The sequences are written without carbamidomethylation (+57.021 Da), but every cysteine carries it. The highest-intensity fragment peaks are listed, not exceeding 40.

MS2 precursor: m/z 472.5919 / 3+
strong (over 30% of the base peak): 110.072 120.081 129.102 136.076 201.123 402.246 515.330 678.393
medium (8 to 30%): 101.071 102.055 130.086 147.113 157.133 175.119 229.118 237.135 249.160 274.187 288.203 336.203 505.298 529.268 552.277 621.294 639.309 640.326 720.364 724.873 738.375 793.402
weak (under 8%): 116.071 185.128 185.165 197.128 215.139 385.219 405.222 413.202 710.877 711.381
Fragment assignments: y1 (175.119), y2 (274.187), y3 (402.246), y4 (515.330), y5 (678.393), b2 (237.135), b3 (336.203), b5 (552.277), b6 (639.309), b7 (738.375), y3-NH3 (385.219), b4-H2O (405.222), b6-H2O (621.294), b7-H2O (720.364), Q immonium (101.071), E immonium (102.055), H immonium (110.072), Y immonium (136.076)
Candidate peptides:
  VHVSESVYLQVR, almost certain
Modifications: none; Chemical formula: C63H102N18O19; Calculated monoisotopic mass: 1414.7569 Da; Precursor error: -2.1 ppm; Intensity explained: 59%; Precursor neutral mass: 1414.754 Da; Order taken from the database: V1-H2, S4-E5

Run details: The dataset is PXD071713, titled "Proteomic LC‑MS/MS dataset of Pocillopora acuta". Taxon: Pocillopora acuta. The sample: material: whole larvae (pool of 10); time: stage 4 settler. The digesting enzyme was trypsin. Instrument and fragmentation method: Q Exactive HF, HCD.